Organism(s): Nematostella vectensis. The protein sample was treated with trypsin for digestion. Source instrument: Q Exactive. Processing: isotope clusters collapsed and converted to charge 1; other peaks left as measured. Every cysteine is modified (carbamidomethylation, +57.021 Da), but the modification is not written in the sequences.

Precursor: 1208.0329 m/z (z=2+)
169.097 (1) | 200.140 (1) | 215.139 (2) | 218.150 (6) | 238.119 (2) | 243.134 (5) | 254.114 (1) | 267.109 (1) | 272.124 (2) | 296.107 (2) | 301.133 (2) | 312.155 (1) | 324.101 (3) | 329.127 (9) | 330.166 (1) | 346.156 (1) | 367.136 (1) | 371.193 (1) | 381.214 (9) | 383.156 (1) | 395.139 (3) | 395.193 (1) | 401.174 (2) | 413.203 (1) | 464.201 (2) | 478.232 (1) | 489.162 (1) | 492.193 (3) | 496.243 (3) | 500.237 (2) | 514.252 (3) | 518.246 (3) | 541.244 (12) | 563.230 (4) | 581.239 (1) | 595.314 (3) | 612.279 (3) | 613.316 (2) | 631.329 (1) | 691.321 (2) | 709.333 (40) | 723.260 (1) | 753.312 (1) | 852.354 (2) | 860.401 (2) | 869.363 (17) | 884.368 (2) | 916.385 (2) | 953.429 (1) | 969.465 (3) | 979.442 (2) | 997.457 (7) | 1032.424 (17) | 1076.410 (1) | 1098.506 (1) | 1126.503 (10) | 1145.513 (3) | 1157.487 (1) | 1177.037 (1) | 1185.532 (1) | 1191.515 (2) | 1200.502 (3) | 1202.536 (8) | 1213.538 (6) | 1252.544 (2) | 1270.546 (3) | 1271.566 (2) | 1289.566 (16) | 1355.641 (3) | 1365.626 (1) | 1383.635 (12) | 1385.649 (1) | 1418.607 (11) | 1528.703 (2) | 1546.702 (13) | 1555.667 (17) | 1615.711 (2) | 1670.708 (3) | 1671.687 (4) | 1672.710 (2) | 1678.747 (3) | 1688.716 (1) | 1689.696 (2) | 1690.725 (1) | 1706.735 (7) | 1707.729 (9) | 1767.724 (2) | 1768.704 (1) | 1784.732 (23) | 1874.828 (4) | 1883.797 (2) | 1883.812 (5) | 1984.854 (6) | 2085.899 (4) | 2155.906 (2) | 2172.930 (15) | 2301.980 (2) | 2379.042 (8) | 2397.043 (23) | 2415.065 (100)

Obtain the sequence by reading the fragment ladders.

With m/z 1208.0329 and charge 2+, the precursor has a neutral mass of 2414.051 Da.

y-ion ladder, read starting at the C-terminus, from H2O plus a proton (19.018):
y2 218.150: +199.132 = a gap, perhaps A + K
y3 381.214: +163.064 = Y
y4 541.244: +160.030 = C(+57.02)
y5 612.279: +71.035 = A
y6 709.333: +97.054 = P
y7 869.363: +160.030 = C(+57.02)
y8 1032.424: +163.061 = Y
y9 1145.513: +113.089 = L/I
y10 1202.536: +57.023 = G
y11 1289.566: +87.030 = S
y12 1418.607: +129.041 = E
y13 1555.667: +137.060 = H
y14 1670.708: +115.041 = D
y15 1784.732: +114.024 = N
y16 1883.812: +99.080 = V
y17 1984.854: +101.042 = T
y18 2085.899: +101.045 = T
y19 2172.930: +87.031 = S
y20 2301.980: +129.050 = E
Remainder from the last y ion to MH+: 113.08 = L/I

We read the b series from the N-terminus, starting from a proton (1.007):
b2 243.134: +242.127 = a gap, perhaps E + L/I, or K + N
b3 330.166: +87.032 = S
b ion 631.329: +301.163 = a gap, not read here
b ion 860.401: +229.072 = a gap, perhaps D + N
b ion 997.457: +137.056 = H
b ion 1126.503: +129.046 = E
b ion 1213.538: +87.035 = S
b ion 1270.546: +57.008 = G
b ion 1383.635: +113.089 = L/I
b ion 1546.702: +163.067 = Y
b ion 1706.735: +160.033 = C(+57.02)
b ion 1874.828: +168.093 = a gap, perhaps A + P

These singly charged ions give only part of the sequence: LESTTVNDHESGLYCPACY{199.132}. I and L are not distinguished.

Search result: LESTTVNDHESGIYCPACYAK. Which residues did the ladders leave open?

199.132 Da is AK, whose residues add up to 199.132.
Total: 2414.052 Da calculated, 2414.051 Da from the precursor.

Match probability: 99%
Assignments:
2415.07	precursor
709.33	y6
1784.73	y15
869.36	y7
1032.42	y8
1555.67	y13
1289.57	y11
2172.93	y19
1546.70	b14
1383.64	b13
541.24	y4
1418.61	y12
1126.50	b10
1707.73	b15 iso1
329.13	int CPA
381.21	y3
1202.54	y10
1706.74	b15
997.46	b9
1984.85	y17
218.15	y2
1213.54	b11
243.13	b2
1883.81	y16
2085.90	y18
563.23	int PACYA
1874.83	b17
324.10	int YC
1270.55	b12
1670.71	y14
514.25	b5-H2O
1145.51	y9
1678.75	a15
492.19	int YCPA
612.28	y5
395.14	int ACY
969.47	a9
1355.64	a13
1528.70	b14-H2O
1252.54	b12-H2O
1689.70	b15-NH3
2301.98	y20
860.40	b8
215.14	a2
613.32	b6-H2O
1271.57	y11-H2O
296.11	int YC-CO
884.37	y15-NH3 2+
979.44	b9-H2O
2155.91	y19-NH3
1767.72	y15-NH3
489.16	int CPAC
330.17	b3
1098.51	a10
1185.53	a11
169.10	int PA
631.33	b6
267.11	int HE
200.14	y2-H2O
413.20	b4-H2O
367.14	int NDH
312.16	b3-H2O
1365.63	b13-H2O
1688.72	b15-H2O